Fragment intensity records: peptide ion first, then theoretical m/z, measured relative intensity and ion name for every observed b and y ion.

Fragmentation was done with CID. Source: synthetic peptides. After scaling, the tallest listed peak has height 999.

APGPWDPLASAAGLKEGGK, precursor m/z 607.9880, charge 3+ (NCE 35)
226.1186 31 = b3+
261.1557 62 = y3+
316.1923 21 = y6++
323.1714 10 = b4+
344.7030 42 = y7++
380.2216 73 = y8++
390.1983 52 = y4+
415.7402 52 = y9++
459.2562 114 = y10++
494.7747 114 = y11++
509.2507 104 = b5+
518.2933 156 = y5+
551.3168 83 = y12++
599.8431 208 = y13++
624.2776 83 = b6+
631.3774 146 = y6+
657.3566 239 = y14++
688.3988 344 = y7+
716.8828 83 = b15++
721.3304 73 = b7+
750.3963 312 = y15++
759.4359 229 = y8+
781.4041 125 = b16++
798.9227 479 = y16++
809.9149 73 = b17++
827.4334 999 = y17++
830.4730 73 = y9+
834.4145 125 = b8+
838.4255 31 = b18++
875.9598 31 = y18++
905.4516 83 = b9+
917.5051 73 = y10+
988.5422 52 = y11+
992.4836 52 = b10+
1063.5208 21 = b11+
1134.5579 10 = b12+
1191.5793 21 = b13+
1198.6790 31 = y13+

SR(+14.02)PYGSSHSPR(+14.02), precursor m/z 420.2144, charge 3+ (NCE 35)
189.1346 60 = y1+
255.6428 190 = y4++
258.1561 30 = b2+
286.1874 140 = y2+
288.1505 10 = b5++
299.1588 70 = y5++
331.6665 50 = b6++
342.6748 50 = y6++
355.2088 40 = b3+
371.1855 390 = y7++
373.2194 470 = y3+
375.1825 20 = b7++
443.7119 999 = b8++
452.7172 20 = y8++
487.2279 220 = b9++
501.2436 110 = y9++
510.2783 170 = y4+
518.2722 30 = b4+
535.7543 90 = b10++
575.2936 70 = b5+
597.3104 50 = y5+
662.3256 80 = b6+
749.3577 140 = b7+

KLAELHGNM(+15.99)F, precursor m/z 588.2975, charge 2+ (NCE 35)
242.1863 56 = b2+
313.2234 202 = b3+
375.2189 11 = b7++
427.1646 67 = y3+
432.1895 101 = y7++
442.2660 146 = b4+
467.7080 11 = y8++
484.1860 191 = y4+
505.7580 999 = b9++
524.2501 34 = y9++
555.3501 303 = b5+
621.2449 404 = y5+
692.4090 719 = b6+
734.3290 270 = y6+
749.4304 79 = b7+
863.4734 270 = b8+
934.4088 460 = y8+
1047.4928 348 = y9+